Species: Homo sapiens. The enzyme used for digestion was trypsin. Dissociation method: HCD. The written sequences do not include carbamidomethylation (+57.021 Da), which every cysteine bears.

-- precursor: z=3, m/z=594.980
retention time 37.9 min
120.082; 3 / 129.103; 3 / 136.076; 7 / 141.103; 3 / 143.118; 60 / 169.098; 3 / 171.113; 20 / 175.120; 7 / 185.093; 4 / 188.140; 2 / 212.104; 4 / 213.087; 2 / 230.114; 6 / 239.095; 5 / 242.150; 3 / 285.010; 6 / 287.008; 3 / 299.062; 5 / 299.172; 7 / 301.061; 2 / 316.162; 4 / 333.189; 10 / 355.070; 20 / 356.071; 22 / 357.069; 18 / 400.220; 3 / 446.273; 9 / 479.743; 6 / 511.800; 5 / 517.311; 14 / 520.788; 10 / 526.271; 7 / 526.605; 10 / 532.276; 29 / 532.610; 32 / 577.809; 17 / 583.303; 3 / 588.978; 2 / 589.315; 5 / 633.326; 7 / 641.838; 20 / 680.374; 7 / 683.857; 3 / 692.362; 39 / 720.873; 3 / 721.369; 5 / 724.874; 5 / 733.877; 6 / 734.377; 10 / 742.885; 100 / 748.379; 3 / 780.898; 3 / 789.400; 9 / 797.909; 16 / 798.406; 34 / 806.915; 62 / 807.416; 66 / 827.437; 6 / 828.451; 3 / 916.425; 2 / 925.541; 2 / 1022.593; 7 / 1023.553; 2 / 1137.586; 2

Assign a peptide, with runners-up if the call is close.
GLQTTQNGRFYAISAR
Posterior probability: 0.99

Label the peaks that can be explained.
120.08 imm(F), 136.08 imm(Y), 143.12 a2, 171.11 b2, 175.12 y1, 212.10 int. QT-H2O, 230.11 int. QT, 242.15 int. LQ, 299.17 b3, 316.16 y3-NH3, 333.19 y3, 400.22 b4, 446.27 y4, 517.31 y5, 520.79 y9++, 577.81 y10++, 588.98 parent-H2O+++, 589.32 parent-H2O+++ 13C, 633.33 y11-NH3++, 641.84 y11++, 680.37 y6, 692.36 y12++, 733.88 y13-H2O++, 734.38 y13-NH3++, 742.89 y13++, 797.91 y14-H2O++, 798.41 y14-NH3++, 806.92 y14++, 807.42 y14++ 13C, 827.44 y7, 1137.59 y10-NH3

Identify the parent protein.
Calreticulin-3 (CALR3, Q96L12), residues 65 to 80.

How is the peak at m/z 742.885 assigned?
The ion at m/z 742.885 is y13++, corresponding to the last 13 residues (TTQNGRFYAISAR), charge 2+.

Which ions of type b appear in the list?
b2, b3 and b4.

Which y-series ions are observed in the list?
y1, y3, y4, y5, y6, y7, y9, y10, y11, y12, y13 and y14.